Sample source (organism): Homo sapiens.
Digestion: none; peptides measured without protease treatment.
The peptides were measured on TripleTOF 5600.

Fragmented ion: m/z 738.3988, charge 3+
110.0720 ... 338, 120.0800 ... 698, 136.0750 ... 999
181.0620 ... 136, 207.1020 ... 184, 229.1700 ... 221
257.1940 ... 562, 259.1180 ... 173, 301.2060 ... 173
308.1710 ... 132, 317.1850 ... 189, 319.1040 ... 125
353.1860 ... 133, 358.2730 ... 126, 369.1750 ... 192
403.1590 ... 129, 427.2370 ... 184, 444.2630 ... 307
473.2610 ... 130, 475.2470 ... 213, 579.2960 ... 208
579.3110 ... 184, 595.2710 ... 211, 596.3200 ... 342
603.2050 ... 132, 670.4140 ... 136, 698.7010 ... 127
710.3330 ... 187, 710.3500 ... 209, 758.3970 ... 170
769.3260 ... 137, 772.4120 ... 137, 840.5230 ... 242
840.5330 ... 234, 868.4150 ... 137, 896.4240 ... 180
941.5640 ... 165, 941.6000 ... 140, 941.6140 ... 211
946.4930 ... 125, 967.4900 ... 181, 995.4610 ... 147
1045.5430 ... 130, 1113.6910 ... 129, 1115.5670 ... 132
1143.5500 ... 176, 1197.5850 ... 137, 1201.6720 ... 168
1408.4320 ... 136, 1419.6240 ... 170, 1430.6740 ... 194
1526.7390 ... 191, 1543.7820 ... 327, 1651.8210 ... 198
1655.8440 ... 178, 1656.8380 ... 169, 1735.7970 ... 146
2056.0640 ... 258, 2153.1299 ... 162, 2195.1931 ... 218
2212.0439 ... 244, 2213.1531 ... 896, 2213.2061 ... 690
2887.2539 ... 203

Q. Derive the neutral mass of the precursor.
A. Taking the proton mass 1.00728 off the m/z and then multiplying by 3 gives 2212.175 Da.

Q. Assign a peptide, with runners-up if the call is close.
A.
  RPARDMWVMETGLLLPRAT	99%

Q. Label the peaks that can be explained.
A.
444.2630,y(4)
670.4140,y(6)
840.5330,y(8)
941.5640,y(9)
1201.6720,y(11)
596.3200,b(5)
1143.5500,b(9)
1430.6740,b(12)
1543.7820,b(13)
1656.8380,b(14)
427.2370,y(4)-NH3
308.1710,b(3)-NH3
579.2960,b(5)-NH3
710.3330,b(6)-NH3
896.4240,b(7)-NH3
995.4610,b(8)-NH3
1526.7390,b(13)-NH3
1115.5670,a(9)
2213.1531,parent

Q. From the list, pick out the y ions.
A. y4, y6, y8, y9 and y11.

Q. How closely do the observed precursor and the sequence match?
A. From the calculated m/z, 738.3942, an error of +6.2 ppm follows.